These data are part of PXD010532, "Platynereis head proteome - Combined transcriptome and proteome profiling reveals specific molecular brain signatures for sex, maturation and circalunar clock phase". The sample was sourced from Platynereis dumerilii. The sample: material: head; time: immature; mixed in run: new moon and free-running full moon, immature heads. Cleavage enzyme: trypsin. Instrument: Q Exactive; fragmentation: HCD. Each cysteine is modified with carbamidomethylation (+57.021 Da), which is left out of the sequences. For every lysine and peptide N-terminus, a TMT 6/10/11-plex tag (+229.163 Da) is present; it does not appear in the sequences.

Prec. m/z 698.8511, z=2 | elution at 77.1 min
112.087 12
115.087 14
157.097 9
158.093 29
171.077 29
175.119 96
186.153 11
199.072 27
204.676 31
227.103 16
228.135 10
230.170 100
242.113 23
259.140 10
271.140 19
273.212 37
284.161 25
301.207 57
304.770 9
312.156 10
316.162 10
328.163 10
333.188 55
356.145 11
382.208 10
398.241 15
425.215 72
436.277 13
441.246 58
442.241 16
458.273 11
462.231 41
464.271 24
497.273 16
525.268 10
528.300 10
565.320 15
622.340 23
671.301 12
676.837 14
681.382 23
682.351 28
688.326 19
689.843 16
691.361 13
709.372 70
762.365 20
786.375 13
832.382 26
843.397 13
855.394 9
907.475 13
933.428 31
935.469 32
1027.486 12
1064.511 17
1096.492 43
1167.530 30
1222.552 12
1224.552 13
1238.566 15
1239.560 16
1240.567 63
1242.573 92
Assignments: 112.087 is imm R-NH3, 158.093 is y1-NH3, 175.119 is y1, 227.103 is PE internal, 230.170 is tag ion, 242.113 is GSP internal, 259.140 is y2-NH3, 273.212 is a1, 301.207 is b1, 316.162 is y3-NH3, 333.188 is y3, 356.145 is PEE internal, 436.277 is a2, 462.231 is y4, 464.271 is b2, 565.320 is b3, 622.340 is b4, 671.301 is y6-NH3, 681.382 is a5, 688.326 is y6, 689.843 is precursor-H2O++, 691.361 is b5-H2O, 709.372 is b5, 832.382 is y8, 907.475 is a7, 933.428 is y9, 935.469 is b7, 1064.511 is b8, 1096.492 is y10
Possible peptides:
1. AYTGSPEEGTR [0.99]
Modifications: only the fixed ones
Formula: C56[13C]4H94N15[15N]O22
Precursor error: +3.1 ppm
Backbone bonds with an ion: 8 of 10
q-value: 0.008
Peptide ends: one end was not made by the enzyme